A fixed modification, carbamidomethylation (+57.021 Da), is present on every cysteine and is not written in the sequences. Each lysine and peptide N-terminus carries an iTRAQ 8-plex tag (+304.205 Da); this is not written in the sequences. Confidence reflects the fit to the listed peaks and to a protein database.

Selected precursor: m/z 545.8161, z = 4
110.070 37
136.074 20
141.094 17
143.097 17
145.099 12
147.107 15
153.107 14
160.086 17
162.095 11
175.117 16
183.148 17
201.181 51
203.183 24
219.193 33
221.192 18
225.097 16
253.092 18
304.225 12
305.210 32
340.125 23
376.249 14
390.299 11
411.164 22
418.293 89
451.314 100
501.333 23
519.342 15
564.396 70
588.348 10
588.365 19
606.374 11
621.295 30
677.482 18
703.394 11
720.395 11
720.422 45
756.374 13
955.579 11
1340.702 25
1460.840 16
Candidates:
#1 LTSNPLASHDYILK	99%
Modifications: only the fixed ones; Calculated mass: 2179.2462 Da; Mass error: -5.0 ppm; Backbone bonds with an ion: 9 of 13
Peak labels: y1 = 451.314; y2 = 564.396; y3 = 677.482; y5 = 955.579; y10 = 1460.840; b1 = 418.293; b2 = 519.342; b3 = 606.374; b4 = 720.422; b10 = 1340.702; b2-H2O = 501.333; b3-H2O = 588.365; b4-NH3 = 703.394; a1 = 390.299; SH internal = 225.097; HD internal = 253.092; SHD internal = 340.125; PLASHD internal = 621.295; imm. H = 110.070; imm. Y = 136.074; cleaved tag = 305.210

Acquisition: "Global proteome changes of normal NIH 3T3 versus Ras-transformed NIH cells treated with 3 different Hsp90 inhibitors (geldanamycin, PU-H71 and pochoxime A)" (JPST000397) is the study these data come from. The sample was prepared from Mus musculus. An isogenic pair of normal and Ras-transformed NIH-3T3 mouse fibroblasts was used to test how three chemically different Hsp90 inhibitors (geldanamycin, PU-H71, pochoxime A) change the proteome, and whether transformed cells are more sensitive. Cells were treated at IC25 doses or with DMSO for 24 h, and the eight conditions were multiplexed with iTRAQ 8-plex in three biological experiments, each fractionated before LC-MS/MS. Protein cleavage by trypsin. What were the spectra measured on? TripleTOF 5600.